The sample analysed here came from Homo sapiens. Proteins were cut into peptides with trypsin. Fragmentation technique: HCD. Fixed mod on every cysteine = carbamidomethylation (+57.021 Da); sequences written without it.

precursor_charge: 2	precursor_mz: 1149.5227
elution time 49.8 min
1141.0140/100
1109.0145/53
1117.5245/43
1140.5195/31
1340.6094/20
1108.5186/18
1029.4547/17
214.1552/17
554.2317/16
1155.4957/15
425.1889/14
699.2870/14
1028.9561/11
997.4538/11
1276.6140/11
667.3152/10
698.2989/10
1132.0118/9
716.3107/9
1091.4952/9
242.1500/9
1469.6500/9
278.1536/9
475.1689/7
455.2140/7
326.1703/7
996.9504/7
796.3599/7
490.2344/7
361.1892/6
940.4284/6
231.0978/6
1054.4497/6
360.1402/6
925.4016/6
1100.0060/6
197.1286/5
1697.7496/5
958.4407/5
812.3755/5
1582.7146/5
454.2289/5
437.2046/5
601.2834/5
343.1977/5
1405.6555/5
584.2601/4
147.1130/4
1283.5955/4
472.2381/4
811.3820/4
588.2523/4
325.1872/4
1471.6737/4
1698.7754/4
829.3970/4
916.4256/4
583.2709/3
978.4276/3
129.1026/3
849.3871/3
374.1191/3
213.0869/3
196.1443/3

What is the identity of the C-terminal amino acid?
Lysine (K)

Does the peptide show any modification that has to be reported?
Yes, it has oxidation on M17.

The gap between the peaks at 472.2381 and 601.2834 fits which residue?
The peaks are 129.0453 apart, matching glutamate (E) with residue mass 129.0426.

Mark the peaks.
y1-H2O+ = 129.10, y1+ = 147.11, int TE-H2O = 213.09, a2+ = 214.16, int TE = 231.10, b2+ = 242.15, y2+ = 278.15, b3-H2O+ = 325.19, b3-NH3+ = 326.17, b3+ = 343.20, int TEE = 360.14, y3-CH4SO+ = 361.19, int EED = 374.12, y3+ = 425.19, b4-H2O+ = 454.23, b4-NH3+ = 455.21, b4+ = 472.24, int TEED = 475.17, y4-CH4SO+ = 490.23, y4+ = 554.23, b5-H2O+ = 583.27, b5-NH3+ = 584.26, b5+ = 601.28, y5+ = 667.32, b6-H2O+ = 698.30, b6-NH3+ = 699.29, b6+ = 716.31, y6+ = 796.36, b7-H2O+ = 811.38, b7-NH3+ = 812.38, b7+ = 829.40, y14++ = 849.39, y7+ = 925.40, b8-H2O+ = 940.43, b8+ = 958.44, y16++ = 978.43, y17-CH4SO++ = 996.95, b9-H2O+ = 997.45, y17++ = 1028.96, y17++ isotope = 1029.45, y8+ = 1054.45, y9-CH4SO+ = 1091.50, precursor-CH4SO++ = 1117.52, precursor-H2O++ = 1140.52, precursor-NH3++ = 1141.01, y9+ = 1155.50, y11-CH4SO+ = 1276.61, y10+ = 1283.60, y11+ = 1340.61, y12-CH4SO+ = 1405.66, y12+ = 1469.65, y14+ = 1697.75

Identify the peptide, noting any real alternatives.
1) QITEEDLEGKTEEEIEM[Oxidation]MK [90%]
2) QITEEDLEGKTEEEIEMM[Oxidation]K [5%]
The fragments leave the site open.